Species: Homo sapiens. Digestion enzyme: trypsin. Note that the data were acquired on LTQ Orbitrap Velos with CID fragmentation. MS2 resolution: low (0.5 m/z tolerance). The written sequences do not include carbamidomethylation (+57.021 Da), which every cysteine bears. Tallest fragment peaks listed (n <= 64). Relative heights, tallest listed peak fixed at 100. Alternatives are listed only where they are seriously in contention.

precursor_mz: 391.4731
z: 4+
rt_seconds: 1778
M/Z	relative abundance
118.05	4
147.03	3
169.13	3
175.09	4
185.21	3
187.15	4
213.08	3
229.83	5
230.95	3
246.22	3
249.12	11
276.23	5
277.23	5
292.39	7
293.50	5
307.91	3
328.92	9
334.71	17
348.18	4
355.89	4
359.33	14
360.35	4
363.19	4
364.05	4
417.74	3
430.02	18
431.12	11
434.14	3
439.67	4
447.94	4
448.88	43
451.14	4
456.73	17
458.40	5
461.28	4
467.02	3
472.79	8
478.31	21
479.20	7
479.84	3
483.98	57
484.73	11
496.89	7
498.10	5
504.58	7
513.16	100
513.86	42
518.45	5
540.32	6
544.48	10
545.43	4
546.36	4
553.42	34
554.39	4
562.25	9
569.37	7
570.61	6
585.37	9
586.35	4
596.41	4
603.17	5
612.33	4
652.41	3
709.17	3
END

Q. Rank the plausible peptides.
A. LYREYKDHVLVK
ID confidence: 0.99

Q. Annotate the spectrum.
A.
147.03: y1
246.22: y2
249.12: a2
277.23: b2
334.71: y8 3+
359.33: y3
360.35: y3 13C
430.02: y10 3+
458.40: y4
483.98: y11 3+
544.48: b8-H2O 2+ or b4-H2O
553.42: b8 2+
562.25: b4

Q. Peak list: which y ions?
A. y1, y2, y3, y4, y8, y10 and y11.

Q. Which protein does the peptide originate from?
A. General transcription factor 3C polypeptide 1 (GTF3C1, Q12789), residues 1455 to 1466.